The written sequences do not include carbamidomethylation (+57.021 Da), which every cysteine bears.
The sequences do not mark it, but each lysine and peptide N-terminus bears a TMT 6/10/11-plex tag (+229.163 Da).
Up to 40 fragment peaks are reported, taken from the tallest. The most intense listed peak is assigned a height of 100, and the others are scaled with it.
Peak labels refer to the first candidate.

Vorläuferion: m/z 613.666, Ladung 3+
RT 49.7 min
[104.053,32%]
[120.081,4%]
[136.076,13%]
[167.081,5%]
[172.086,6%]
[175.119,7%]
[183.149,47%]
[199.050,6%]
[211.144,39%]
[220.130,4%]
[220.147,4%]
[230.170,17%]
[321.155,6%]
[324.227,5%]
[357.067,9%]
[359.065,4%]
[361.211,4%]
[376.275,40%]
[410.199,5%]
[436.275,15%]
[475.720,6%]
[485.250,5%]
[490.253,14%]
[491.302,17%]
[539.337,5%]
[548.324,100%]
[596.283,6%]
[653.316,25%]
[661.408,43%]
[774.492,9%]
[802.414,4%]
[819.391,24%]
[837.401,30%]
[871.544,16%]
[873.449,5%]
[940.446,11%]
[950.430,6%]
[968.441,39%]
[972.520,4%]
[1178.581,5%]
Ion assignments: {"y1": 376.275, "y2": 491.302, "y3": 548.324, "y4": 661.408, "y5": 774.492, "y6": 871.544, "y6++": 436.275, "b1": 361.211, "b2": 490.253, "b3": 653.316, "b5": 837.401, "b6": 968.441, "b8": 1178.581, "b5-H2O": 819.391, "b6-H2O": 950.430, "a6": 940.446, "int PL-CO": 183.149, "int PL": 211.144, "int PLL": 324.227, "immonium M": 104.053, "immonium Y": 136.076, "cleaved tag": 230.170}
Possible sequences:
1. MEYPSMPLLGDK [99%]
Molecular formula: C77[13C]8H137N15[15N]2O23S2; Calculated mass: 1837.9724 Da; Intensity explained: 85%; Backbone bonds with an ion: 10 of 11; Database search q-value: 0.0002; Observed mass: 1837.976 Da

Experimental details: organism=Oceanidesulfovibrio marinus. Experimental condition: run type: fraction series; strain: CS1; material: cells. Proteins were cut into peptides with trypsin. Mass spectrometer: Q Exactive Plus. Fragmentation method: HCD.